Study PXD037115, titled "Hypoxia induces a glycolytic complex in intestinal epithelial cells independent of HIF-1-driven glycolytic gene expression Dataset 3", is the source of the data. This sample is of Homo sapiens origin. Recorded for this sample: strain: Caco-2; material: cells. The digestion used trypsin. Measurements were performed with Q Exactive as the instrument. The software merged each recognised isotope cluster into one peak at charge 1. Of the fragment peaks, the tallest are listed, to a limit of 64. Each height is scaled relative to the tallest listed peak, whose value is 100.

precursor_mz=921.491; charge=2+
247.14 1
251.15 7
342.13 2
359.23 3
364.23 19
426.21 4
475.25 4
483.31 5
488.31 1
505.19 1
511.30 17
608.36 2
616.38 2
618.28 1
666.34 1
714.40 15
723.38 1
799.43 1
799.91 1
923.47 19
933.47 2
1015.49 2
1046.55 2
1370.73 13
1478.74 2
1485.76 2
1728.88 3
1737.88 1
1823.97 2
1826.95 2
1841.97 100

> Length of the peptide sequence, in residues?
15 residues long.

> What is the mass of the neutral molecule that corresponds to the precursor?
M = (m/z − 1.00728) × 2 = 1840.967 Da.

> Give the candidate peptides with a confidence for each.
LHLFPDEYIPEDILK
Estimated probability: 99%

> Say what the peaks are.
| m/z | ion |
|---|---|
| 251.15 | b2 |
| 342.13 | int PDE |
| 364.23 | b3 |
| 483.31 | a4 |
| 488.31 | y4 |
| 505.19 | int PDEY |
| 511.30 | b4 |
| 608.36 | b5 |
| 618.28 | int PDEYI |
| 666.34 | y11^2+ |
| 714.40 | y6 |
| 723.38 | b6 |
| 1015.49 | b8 |
| 1478.74 | y12 |
| 1728.88 | y14 |
| 1841.97 | parent |

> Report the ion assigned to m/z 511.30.
The peak at m/z 511.30 is the ion b4, which here means the first 4 residues (LHLF), charge 1+.

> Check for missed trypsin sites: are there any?
Missed cleavages: none.

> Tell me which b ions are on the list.
b2, b3, b4, b5, b6 and b8.